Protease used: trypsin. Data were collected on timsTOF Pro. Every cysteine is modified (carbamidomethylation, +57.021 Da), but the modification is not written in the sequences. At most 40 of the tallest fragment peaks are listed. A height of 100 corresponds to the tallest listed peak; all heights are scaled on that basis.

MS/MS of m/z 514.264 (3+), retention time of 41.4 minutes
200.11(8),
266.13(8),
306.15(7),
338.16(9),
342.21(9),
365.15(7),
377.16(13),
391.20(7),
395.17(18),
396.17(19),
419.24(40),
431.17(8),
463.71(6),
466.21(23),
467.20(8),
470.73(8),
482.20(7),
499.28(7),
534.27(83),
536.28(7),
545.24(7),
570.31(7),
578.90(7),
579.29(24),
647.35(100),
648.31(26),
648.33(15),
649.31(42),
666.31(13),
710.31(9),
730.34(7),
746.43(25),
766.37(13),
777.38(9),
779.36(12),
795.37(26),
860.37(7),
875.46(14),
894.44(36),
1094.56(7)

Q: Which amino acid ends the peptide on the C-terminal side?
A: R, that is, arginine.

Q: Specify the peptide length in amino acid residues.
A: It has 13 residues.

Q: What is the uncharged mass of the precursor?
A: 1539.770 Da, obtained as 3 × (m/z − 1.00728).

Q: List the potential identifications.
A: EHQALSEVLDLMR [secure]

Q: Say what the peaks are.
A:
internal QA: 200.11
internal HQ: 266.13
y2: 306.15
internal EVL: 342.21
b3-H2O: 377.16
b3: 395.17
y3: 419.24
b4: 466.21
y4: 534.27
b5: 579.29
y5: 647.35
b6-H2O: 648.31
b6: 666.31
y6: 746.43
b7: 795.37
y7: 875.46
b8: 894.44

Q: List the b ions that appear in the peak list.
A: b3, b4, b5, b6, b7 and b8.

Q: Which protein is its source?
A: Uncharacterized protein (CCNA_02774, A0A0H3C9Y6), residues 81 to 93.

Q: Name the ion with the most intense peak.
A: The identity of the m/z 647.35 peak is y5: the last 5 residues (LDLMR), charge 1+.